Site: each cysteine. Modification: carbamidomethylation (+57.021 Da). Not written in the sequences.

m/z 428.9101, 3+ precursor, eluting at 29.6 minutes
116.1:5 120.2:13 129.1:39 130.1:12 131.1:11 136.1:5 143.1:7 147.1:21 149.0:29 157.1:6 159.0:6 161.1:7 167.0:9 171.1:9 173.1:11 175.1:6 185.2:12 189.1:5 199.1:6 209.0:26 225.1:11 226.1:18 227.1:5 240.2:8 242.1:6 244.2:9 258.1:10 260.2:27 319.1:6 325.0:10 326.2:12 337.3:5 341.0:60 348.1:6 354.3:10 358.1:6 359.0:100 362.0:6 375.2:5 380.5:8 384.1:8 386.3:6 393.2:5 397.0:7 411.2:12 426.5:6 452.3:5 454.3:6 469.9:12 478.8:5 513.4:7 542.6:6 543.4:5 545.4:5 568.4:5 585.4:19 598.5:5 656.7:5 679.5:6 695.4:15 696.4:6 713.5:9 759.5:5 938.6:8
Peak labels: y1 +K at 147.1 | y2 +L at 260.2 | y3 +D at 375.2 | y5 +PL at 585.4 | y6 +K at 713.5 | y8 +PQ at 938.6 | y8++ at 469.9 | b2 +AS at 159.0 | y1-H2O at 129.1 | y6-H2O at 695.4 | y6-H2O isotope at 696.4
Suggested sequence: ASTSPQKPLDLK (firm)
Elemental formula: C56H97N15O19
Monoisotopic mass: 1283.7085 Da
Precursor mass error: -0.0 ppm
Intensity explained: 22%
Backbone bonds with an ion: 7 of 11
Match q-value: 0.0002
Observed mass: 1283.708 Da
Stretches of unproven order: A1-S2, T3-S4, P5-Q6, P8-L9

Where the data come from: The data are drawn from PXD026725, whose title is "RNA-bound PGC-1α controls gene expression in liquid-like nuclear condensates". Sample from Mus musculus. The study asks how the C-terminal domain of the transcriptional coactivator PGC-1α binds RNA and assembles protein complexes in muscle cells. Recombinant His-tagged PGC-1α CTD was used to pull down interacting proteins from C2C12 myotube nuclear extracts, with or without RNase treatment, against no-bait controls; TMT proteomics was also performed. Enzymatic digestion was performed using trypsin. Low-resolution MS/MS; allow 0.5 m/z on fragment masses.